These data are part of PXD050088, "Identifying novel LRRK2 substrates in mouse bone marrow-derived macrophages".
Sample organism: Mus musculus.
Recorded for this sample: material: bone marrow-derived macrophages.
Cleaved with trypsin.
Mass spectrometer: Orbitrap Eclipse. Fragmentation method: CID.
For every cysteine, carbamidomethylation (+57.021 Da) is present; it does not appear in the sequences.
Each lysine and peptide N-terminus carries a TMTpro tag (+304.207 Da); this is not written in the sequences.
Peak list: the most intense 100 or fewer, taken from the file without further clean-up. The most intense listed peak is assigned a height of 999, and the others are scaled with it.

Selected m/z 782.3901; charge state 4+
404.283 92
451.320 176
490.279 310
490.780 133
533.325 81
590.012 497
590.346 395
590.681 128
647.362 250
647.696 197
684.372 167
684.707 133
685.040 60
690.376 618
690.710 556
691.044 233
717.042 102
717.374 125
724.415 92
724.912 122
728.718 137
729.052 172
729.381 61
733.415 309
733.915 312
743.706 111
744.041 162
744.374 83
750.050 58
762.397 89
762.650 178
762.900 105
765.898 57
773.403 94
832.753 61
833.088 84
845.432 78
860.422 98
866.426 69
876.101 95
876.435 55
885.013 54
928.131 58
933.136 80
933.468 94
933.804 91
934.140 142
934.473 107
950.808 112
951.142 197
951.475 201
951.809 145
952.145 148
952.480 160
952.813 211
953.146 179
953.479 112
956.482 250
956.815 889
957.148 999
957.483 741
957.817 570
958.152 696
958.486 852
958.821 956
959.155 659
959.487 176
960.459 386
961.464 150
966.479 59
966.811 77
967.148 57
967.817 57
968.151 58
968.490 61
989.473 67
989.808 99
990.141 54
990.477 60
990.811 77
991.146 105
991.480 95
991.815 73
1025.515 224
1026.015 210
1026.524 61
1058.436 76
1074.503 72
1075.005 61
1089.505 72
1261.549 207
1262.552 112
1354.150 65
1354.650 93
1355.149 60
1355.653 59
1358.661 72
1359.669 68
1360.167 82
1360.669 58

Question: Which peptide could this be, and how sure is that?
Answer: VENES(+79.97)DEGDKIQDRENEK (99%)

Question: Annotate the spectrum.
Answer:
y12^3	690.376
y12^3 13C	690.710
y9^3	590.012
y9^3 13C	590.346
b6-H3PO4	960.459
y5^2	490.279
b3	647.362
y12^3 13C2	691.044
b13-H3PO4^2	1025.515
b13-H3PO4^2 13C	1026.015
b9-H3PO4	1261.549
y1	451.320
y13^3 13C	729.052
b6-H3PO4 13C	961.464
y13^3	728.718
y5^2 13C	490.780
y9^3 13C2	590.681
b9-H3PO4 13C	1262.552
b1	404.283
b2	533.325
b5-H3PO4	845.432
b6	1058.436
b13^2	1074.503
b7-H3PO4	1089.505
b13^2 13C	1075.005
y13^3 13C2	729.381
b13-H3PO4^2 13C2	1026.524

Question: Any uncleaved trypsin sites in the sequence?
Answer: The chain stayed uncut after K10 and R14, which makes 2.

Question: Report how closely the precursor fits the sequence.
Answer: The mass error is -0.7 ppm, as the calculated m/z is 782.3907.

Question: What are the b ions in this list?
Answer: b1, b2, b3, b6 and b13.

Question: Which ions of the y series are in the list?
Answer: y1, y5, y9, y12 and y13.